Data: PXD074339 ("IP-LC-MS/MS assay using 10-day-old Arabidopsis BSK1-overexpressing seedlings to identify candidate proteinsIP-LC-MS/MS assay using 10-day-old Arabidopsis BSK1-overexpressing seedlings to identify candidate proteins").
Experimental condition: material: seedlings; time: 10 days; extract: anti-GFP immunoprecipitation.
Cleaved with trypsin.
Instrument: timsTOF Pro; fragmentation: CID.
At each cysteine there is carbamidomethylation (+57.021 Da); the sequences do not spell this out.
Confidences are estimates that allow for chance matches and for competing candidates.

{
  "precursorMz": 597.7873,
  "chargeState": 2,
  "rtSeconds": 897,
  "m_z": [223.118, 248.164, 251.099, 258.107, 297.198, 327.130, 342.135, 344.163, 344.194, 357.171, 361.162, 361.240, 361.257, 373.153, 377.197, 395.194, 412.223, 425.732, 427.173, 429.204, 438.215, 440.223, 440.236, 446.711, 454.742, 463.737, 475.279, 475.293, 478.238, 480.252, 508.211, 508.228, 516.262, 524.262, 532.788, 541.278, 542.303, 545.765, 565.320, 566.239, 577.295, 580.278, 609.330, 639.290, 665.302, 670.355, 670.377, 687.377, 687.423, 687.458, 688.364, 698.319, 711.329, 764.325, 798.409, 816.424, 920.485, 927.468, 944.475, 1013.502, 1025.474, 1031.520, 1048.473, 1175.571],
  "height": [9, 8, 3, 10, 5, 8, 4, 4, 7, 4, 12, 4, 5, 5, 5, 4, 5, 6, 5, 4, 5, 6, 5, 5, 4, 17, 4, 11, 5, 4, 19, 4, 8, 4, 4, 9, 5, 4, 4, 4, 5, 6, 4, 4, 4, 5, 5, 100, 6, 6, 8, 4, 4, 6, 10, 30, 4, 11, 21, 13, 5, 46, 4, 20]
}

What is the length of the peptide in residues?
Residue count: 10.

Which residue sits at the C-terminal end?
K, that is, lysine.

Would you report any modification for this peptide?
No, there is none to report.

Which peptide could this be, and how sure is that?
YSQEPDNITK 99%

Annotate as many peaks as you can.
  687.38 y6
  1031.52 y9
  816.42 y7
  944.48 y8
  508.21 b4
  463.74 y8-H2O^2
  1013.50 y9-H2O
  361.16 b3-H2O
  927.47 y8-NH3
  475.29 y4
  798.41 y7-H2O
  516.26 y9^2
  248.16 y2
  344.19 y6^2
  440.22 internal PDNI
  361.26 y3
  670.36 y6-NH3
  342.14 internal EPD
  1048.47 b9

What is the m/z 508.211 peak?
mz=508.211; ion=b4; description=the first 4 residues (YSQE), charge 1+

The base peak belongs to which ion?
The ion observed at m/z 687.377 is y6. It represents the last 6 residues (PDNITK), charge 1+.

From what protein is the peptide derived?
Large ribosomal subunit protein uL22z (RPL17A, Q93VI3), residues 4 to 13 (shared; other genes: 1).